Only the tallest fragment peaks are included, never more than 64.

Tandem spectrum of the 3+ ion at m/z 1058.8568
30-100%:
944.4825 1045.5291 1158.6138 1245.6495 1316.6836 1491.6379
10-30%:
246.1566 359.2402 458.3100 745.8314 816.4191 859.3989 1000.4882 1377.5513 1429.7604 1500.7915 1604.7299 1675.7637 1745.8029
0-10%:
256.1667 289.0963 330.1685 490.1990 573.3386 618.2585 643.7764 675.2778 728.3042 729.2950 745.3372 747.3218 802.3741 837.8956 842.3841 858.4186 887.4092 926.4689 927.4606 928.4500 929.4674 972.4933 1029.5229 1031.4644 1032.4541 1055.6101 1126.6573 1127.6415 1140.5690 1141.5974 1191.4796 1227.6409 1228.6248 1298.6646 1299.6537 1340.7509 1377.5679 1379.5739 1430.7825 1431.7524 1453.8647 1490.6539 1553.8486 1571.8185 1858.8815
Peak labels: y9 at 1045.5291, y11 at 1245.6495, y12 at 1316.6836, y8 at 944.4825, y10 at 1158.6138, y7 at 816.4191, b8 at 859.3989, y3 at 359.2402, y14 at 1500.7915, b16 at 1745.8029, y13 at 1429.7604, b12 at 1377.5513, y4 at 458.3100, y2 at 246.1566, y11-NH3 at 1228.6248, b11 at 1191.4796, y8-NH3 at 927.4606, y11-H2O at 1227.6409, b13 at 1490.6539, y12-NH3 at 1299.6537, y15 at 1571.8185, b5 at 618.2585, b6 at 675.2778, int. LAA at 256.1667, b17 at 1858.8815, b7-H2O at 728.3042, y8-H2O at 926.4689, int. C[Carbamidomethyl]Q at 289.0963, y5 at 573.3386, b4 at 490.1990, y10-NH3 at 1141.5974, b7-NH3 at 729.2950, b3 at 330.1685, y12-H2O at 1298.6646, b8-NH3 at 842.3841, y15-H2O at 1553.8486, b10 at 1031.4644
Top candidate: TDIC[Carbamidomethyl]QGALGDC[Carbamidomethyl]WLLAAIASLTQNEDVLAR
ID confidence: confident, 99%
Other possibilities: n/a
Theoretical neutral mass: 3173.5485 Da | Mass error: +0.0 ppm | Backbone bonds with an ion: 22 of 28 | From protein: calpain-2 (capn2b, Q504F5) | Neutral mass: 3173.549 Da | Order not fixed by the main ion series: T1-I3, A7-L8, G9-D10, N23-E24, A28-R29

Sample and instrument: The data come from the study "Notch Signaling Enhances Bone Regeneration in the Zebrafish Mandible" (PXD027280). The sample was obtained from Danio rerio. Peptides were generated by digestion with trypsin. What were the spectra measured on? Q Exactive HF. Multiply charged fragments may be listed at their singly charged m/z, since the data were charge-deconvoluted.